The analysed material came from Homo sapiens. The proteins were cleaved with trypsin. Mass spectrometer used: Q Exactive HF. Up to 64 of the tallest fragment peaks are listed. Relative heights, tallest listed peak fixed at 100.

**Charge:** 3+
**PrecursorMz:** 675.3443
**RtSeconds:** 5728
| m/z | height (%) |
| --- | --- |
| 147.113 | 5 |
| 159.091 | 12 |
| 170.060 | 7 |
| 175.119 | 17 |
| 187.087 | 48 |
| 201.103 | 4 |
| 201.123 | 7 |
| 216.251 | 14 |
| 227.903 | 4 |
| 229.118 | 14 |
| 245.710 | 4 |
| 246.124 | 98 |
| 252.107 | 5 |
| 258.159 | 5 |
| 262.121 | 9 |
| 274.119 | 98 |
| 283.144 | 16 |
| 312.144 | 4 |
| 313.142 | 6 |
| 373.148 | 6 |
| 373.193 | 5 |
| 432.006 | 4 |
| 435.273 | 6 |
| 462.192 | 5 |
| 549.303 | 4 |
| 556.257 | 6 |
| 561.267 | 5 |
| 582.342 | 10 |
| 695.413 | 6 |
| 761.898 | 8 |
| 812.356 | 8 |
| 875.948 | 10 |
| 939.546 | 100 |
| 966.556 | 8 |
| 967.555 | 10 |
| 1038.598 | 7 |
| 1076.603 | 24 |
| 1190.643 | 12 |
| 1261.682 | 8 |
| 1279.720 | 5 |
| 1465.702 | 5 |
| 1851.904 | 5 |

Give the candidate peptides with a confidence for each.
SWVEFNANHPFLFFIR (very strong, 99%)

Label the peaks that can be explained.
159.091 immonium W, 175.119 y_1, 201.123 internal VE-CO, 229.118 internal VE, 246.124 a_2, 252.107 internal NH, 274.119 b_2, 373.193 b_3, 435.273 y_3, 582.342 y_4, 695.413 y_5, 761.898 y_12^2, 875.948 y_14^2, 939.546 y_7, 1076.603 y_8, 1190.643 y_9, 1261.682 y_10